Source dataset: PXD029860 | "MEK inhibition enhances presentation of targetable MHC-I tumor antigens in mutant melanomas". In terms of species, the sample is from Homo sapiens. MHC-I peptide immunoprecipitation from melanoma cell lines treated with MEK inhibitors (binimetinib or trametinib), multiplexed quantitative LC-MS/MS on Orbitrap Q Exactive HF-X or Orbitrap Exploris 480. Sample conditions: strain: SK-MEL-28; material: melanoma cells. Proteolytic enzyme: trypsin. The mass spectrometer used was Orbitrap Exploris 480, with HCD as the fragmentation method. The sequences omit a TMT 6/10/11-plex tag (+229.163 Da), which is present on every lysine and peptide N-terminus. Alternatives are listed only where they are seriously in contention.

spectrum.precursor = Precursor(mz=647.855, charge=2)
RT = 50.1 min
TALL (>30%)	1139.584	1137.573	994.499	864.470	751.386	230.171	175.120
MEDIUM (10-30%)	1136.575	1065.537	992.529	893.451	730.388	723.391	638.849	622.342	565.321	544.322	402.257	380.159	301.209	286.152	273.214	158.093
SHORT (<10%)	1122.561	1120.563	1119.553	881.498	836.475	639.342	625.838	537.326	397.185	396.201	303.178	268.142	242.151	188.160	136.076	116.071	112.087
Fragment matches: {"112.09": "R-NH3 immonium", "136.08": "Y immonium", "158.09": "y1-NH3", "175.12": "y1", "230.17": "tag ion", "242.15": "int LQ", "273.21": "a1", "286.15": "y2-NH3", "301.21": "b1", "303.18": "y2", "402.26": "b2", "537.33": "a3", "544.32": "y4", "565.32": "b3", "622.34": "b4", "638.85": "p-H2O++", "639.34": "p-NH3++", "723.39": "a5", "730.39": "y6", "751.39": "b5", "836.48": "a6", "864.47": "b6", "893.45": "y7", "992.53": "b7", "994.50": "y8"}
Match: ATYGELQQR [0.99]
Modifications: only the fixed ones
Monoisotopic mass: 1293.6880 Da
Intensity explained: 68%
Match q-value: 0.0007
Source protein: Plectin (PLEC, Q15149)
Residues: 3327-3335
Taxon: Homo sapiens
Order taken from the database: none